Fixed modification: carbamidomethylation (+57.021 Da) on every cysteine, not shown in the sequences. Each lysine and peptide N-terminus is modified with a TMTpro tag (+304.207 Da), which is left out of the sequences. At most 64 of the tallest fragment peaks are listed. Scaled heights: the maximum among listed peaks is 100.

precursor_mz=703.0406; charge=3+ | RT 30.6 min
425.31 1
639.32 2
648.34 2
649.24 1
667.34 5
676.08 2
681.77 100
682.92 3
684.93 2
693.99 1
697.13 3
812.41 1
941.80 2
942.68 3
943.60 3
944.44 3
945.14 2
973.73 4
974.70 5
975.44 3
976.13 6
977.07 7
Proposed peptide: SQYEVM(ox)AEQNRK, highly likely
Calculated mass: 2106.1025 Da
Mass error: -1.2 ppm
Bonds covered: 1 of 11
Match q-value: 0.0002
Source protein: Keratin, type I cytoskeletal 19 (KRT19, P08727)
Species: Homo sapiens
Matched peaks: y8-H2O^2 = 639.32 | precursor-H2O^3 = 697.13 | b4 = 812.41

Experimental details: The origin of the sample is Homo sapiens. Digestion of the proteins employed trypsin. Mass spectrometer: Orbitrap Fusion Lumos. Fragmentation method: CID. Fragments were measured at unit resolution, so match them within 0.5 m/z.